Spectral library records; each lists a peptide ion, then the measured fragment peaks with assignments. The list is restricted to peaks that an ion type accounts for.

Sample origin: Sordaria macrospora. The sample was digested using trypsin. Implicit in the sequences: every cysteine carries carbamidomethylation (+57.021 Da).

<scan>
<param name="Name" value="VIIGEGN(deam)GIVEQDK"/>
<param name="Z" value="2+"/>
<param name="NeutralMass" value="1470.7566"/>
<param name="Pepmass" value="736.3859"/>
<MZ>102.055 129.102 130.086 143.118 147.113 171.113 185.165 187.071 199.181 201.124 213.160 227.175 229.118 244.093 244.130 262.139 270.181 284.194 286.139 300.154 326.243 355.272 357.174 359.118 372.187 373.172 383.264 390.196 399.225 472.203 484.311 501.229 512.303 519.240 618.307 621.305 731.384 741.379 788.416 903.441 942.440 960.460 1071.498 1089.500 1146.523 1241.601 1259.610</MZ>
<y>0.04 0.06 0.01 0.02 0.05 0.14 0.91 0.07 0.06 0.07 0.90 0.02 0.10 0.07 0.02 0.07 0.03 0.01 0.05 0.12 0.03 0.02 0.03 0.01 0.07 0.06 0.06 0.09 0.05 0.04 0.02 0.11 0.01 0.29 0.29 0.02 0.06 0.02 0.48 0.22 0.03 0.63 0.05 0.17 1.00 0.02 0.38</y>
<label>"immonium E" "y1-H2O" "y1-NH3" "int. IG-CO" "y1" "int. IG" "a2" "int. GE" "int. II-CO" "int. VE-CO" "b2" "int. II" "int. VE" "int. QD" "y2-H2O" "y2" "int. GIV" "int. IIG" "int. N(deam)GI" "int. IGE" "b3" "a4" "int. VEQ" "int. GEGN(deam)" "y3-H2O" "y3-NH3" "b4" "y3" "int. GIVE" "int. VEQD" "a5" "y4-H2O" "b5" "y4" "y5" "y12-H2O 2+" "y6" "b8" "y7" "y8" "y9-H2O" "y9" "y10-H2O" "y10" "y11" "y12-H2O" "y12"</label>
</scan>
Confidence in the match: very strong

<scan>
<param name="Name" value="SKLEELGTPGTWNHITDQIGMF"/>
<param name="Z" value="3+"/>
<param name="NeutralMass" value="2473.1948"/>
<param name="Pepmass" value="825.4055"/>
<MZ>171.112 189.069 198.124 216.133 238.118 242.152 243.134 244.093 252.108 256.129 259.092 297.126 299.171 302.153 311.207 329.217 345.138 354.150 365.191 372.176 458.260 467.232 485.258 569.296 587.302 595.283 693.304 700.389 757.404 767.375 840.438 858.454 907.434 931.947 995.476 1061.505 1080.536 1081.039 1089.532 1113.586 1635.843 1663.818 1879.911 1989.966 2007.972</MZ>
<y>0.02 0.24 0.02 0.10 0.01 0.02 0.03 0.02 0.01 0.02 0.02 0.27 0.01 0.01 0.06 0.05 0.02 0.03 0.01 0.08 0.02 0.02 0.02 0.02 0.09 0.02 0.05 0.18 0.06 0.02 0.18 0.35 0.04 0.04 0.06 0.03 0.03 0.12 0.04 0.02 0.07 0.05 0.25 0.26 1.00</y>
<label>"int. LG" "int. GM" "b2-H2O" "b2" "int. GTP-H2O" "int. QI" "int. LE" "int. DQ" "int. NH" "int. GTP" "int. EE" "y2" "int. QIG" "int. IGM" "b3-H2O" "b3" "int. TDQ" "y3" "int. NHI" "int. LEE" "b4" "y4" "int. LEEL" "b5-H2O" "b5" "y5" "int. PGTWNH" "b6" "b7" "b14-NH3 2+" "b8-H2O" "b8" "y8-NH3" "b17-NH3 2+" "b18-H2O 2+" "y9" "b20-H2O 2+" "b20-NH3 2+" "b20 2+" "b11" "a15" "b15" "b17" "b18-H2O" "b18"</label>
</scan>
Confidence in the match: very strong

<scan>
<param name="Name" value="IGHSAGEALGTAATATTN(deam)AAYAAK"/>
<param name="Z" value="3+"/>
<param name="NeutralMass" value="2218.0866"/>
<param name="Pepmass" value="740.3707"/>
<MZ>155.081 157.134 159.077 171.113 173.093 185.127 200.140 218.151 226.119 244.128 258.111 289.187 301.152 306.146 308.172 395.203 418.717 448.227 452.249 466.237 488.746 497.752 523.286 524.267 594.327 652.307 695.345 705.323 709.349 723.341 810.401 818.405 836.422 875.424 893.443 911.452 964.462 976.487 982.481 994.490 1047.524 1065.525 1083.530 1136.573 1137.545 1154.564 1207.593 1365.667</MZ>
<y>0.05 0.05 0.04 0.06 0.17 0.03 0.07 0.14 0.14 0.04 0.10 0.23 0.04 0.03 0.06 0.07 0.05 0.05 0.18 0.07 0.19 0.06 0.21 0.15 0.44 0.13 0.05 0.08 0.57 0.69 0.75 0.05 0.38 0.07 0.29 1.00 0.16 0.26 0.58 0.19 0.11 0.26 0.48 0.44 0.10 0.23 0.07 0.07</y>
<label>"int. TA-H2O" "int. AL-CO" "int. SA" "b2" "int. TA" "int. AL" "y2-H2O" "y2" "int. TAA-H2O" "int. TAA" "int. AGE" "y3" "int. GTAA" "int. AAY" "b3" "b4" "b9 2+" "b5-H2O" "y4" "b5" "b11-H2O 2+" "b11 2+" "y5" "b12-H2O 2+" "y6" "b7" "a8" "b8-H2O" "y7" "b8" "y8" "b9-H2O" "b9" "b10-H2O" "b10" "y9" "y10-H2O" "b11-H2O" "y10" "b11" "b12-H2O" "b12" "y11" "b13" "y12-NH3" "y12" "y13-H2O" "y15-H2O"</label>
</scan>
Confidence in the match: very strong

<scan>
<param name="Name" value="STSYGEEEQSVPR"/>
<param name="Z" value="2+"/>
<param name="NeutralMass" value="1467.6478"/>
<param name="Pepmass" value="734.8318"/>
<MZ>136.076 161.092 171.076 175.120 187.071 189.087 221.093 223.107 251.102 255.145 258.108 259.093 272.171 276.118 290.113 308.124 316.116 350.134 371.240 421.171 437.164 458.271 569.304 586.330 715.373 826.404 844.417 955.442 973.456 1013.449 1030.479 1193.548 1262.566 1280.574</MZ>
<y>0.13 0.07 0.11 0.04 0.03 0.09 0.02 0.19 0.05 0.02 0.25 0.02 0.42 0.04 0.02 0.03 0.02 0.02 0.06 0.03 0.01 0.12 0.01 0.13 0.20 0.04 0.33 0.03 0.21 0.02 1.00 0.24 0.02 0.25</y>
<label>"immonium Y" "a2" "b2-H2O" "y1" "int. GE" "b2" "int. YG" "int. SY-CO" "int. SY" "y2-NH3" "b3-H2O" "int. EE" "y2" "b3" "int. SYG-H2O" "int. SYG" "int. GEE" "int. YGE" "y3" "b4-H2O" "int. SYGE" "y4" "y5-NH3" "y5" "y6" "y7-H2O" "y7" "y8-H2O" "y8" "y9-NH3" "y9" "y10" "y11-H2O" "y11"</label>
</scan>
Confidence in the match: very strong